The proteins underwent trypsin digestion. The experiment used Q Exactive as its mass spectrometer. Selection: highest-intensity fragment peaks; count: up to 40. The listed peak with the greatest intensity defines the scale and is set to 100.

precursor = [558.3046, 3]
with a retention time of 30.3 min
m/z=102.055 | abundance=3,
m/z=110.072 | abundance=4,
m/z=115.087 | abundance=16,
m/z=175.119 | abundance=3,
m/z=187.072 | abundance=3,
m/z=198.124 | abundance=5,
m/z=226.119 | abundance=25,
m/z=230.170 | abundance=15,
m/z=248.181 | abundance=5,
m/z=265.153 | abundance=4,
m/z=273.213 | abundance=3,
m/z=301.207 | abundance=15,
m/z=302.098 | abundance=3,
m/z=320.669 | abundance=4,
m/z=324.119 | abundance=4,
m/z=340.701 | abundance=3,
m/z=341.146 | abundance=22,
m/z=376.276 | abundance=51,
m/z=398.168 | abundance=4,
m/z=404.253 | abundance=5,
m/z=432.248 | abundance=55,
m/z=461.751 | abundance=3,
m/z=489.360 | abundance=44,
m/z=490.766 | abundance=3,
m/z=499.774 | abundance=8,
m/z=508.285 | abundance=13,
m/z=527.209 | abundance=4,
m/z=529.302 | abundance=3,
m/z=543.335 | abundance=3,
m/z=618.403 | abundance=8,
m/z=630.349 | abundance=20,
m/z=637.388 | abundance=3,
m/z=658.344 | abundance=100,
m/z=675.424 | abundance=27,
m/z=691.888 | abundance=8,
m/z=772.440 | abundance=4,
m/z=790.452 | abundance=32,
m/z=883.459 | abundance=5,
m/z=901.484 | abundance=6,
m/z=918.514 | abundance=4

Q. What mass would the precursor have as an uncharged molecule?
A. Computed: 1671.892 Da. Method: (m/z − 1.00728) × 3.

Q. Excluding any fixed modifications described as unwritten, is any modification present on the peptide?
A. Yes, this peptide carries a TMT 6/10/11-plex tag on the N-terminus and a TMT 6/10/11-plex tag on K11.

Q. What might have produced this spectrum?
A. {"(+229.16)-AMPEPQDGELK(+229.16)": 0.99}

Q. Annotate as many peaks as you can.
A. 102.06 = immonium E, 187.07 = GE internal, 198.12 = PQ-CO internal, 226.12 = PQ internal, 230.17 = intact tag, 273.21 = a1, 301.21 = b1, 302.10 = DGE internal, 341.15 = PQD internal, 376.28 = y1, 398.17 = PQDG internal, 404.25 = a2, 432.25 = b2, 489.36 = y2, 499.77 = y7-NH3++, 508.29 = y7++, 527.21 = PQDGE internal, 529.30 = b3, 618.40 = y3, 630.35 = a4, 658.34 = b4, 675.42 = y4, 772.44 = y5-H2O, 790.45 = y5, 883.46 = b6, 901.48 = y6-NH3, 918.51 = y6

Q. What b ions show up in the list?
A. b1, b2, b3, b4 and b6.

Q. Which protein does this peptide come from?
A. Synaptic vesicle membrane protein VAT-1 homolog-like (Vat1l, Q80TB8), residues 60 to 70.

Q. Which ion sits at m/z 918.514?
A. The peak at m/z 918.514 belongs to y6, i.e. the last 6 residues (QDGELK), charge 1+.

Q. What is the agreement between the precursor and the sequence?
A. The calculated m/z comes out at 558.3042, for an error of +0.7 ppm.